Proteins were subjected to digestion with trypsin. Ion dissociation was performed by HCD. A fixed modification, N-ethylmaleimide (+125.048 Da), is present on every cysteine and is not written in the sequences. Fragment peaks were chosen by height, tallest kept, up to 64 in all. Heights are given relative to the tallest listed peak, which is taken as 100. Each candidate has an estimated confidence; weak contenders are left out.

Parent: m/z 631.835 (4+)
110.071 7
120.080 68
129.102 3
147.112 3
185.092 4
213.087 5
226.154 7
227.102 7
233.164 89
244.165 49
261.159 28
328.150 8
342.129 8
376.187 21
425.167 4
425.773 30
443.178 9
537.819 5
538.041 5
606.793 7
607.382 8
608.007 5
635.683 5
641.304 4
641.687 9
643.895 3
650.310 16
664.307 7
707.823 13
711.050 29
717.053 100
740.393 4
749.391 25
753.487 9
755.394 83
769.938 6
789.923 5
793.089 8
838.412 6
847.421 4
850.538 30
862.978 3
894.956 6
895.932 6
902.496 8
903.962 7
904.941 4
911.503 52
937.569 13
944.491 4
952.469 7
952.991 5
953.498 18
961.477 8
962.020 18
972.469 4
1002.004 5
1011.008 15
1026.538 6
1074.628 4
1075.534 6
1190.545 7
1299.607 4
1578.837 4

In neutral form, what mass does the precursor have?
It is 2523.311 Da, since (m/z − 1.00728) × 4 gives that value.

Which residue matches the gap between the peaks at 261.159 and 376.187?
Observed difference: 115.028. Matching residue: aspartate (D). Residue mass: 115.027.

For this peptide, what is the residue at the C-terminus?
The residue is lysine (K).

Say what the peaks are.
imm. H at 110.071 | imm. F at 120.080 | y1-H2O at 129.102 | y1 at 147.112 | int. SP at 185.092 | int. DP at 213.087 | y2-H2O at 226.154 | int. PE at 227.102 | a2 at 233.164 | y2 at 244.165 | b2 at 261.159 | int. PET at 328.150 | int. DPE at 342.129 | b3 at 376.187 | y8^2 at 425.773 | int. DPET at 443.178 | y10^2 at 537.819 | y19^4 at 538.041 | int. PPVTLV at 607.382 | y16^3 at 608.007 | y17^3 at 641.687 | y12^2 at 643.895 | y19^3 at 717.053 | y7 at 753.487 | y20^3 at 755.394 | y14^2 at 769.938 | y21^3 at 793.089 | y8 at 850.538 | y15^2 at 862.978 | y16-H2O^2 at 902.496 | y16^2 at 911.503 | y9 at 937.569 | y17^2 at 962.020 | y10 at 1074.628

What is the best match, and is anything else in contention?
FLDPETPWHDVLHSPPVTLVPK [confident]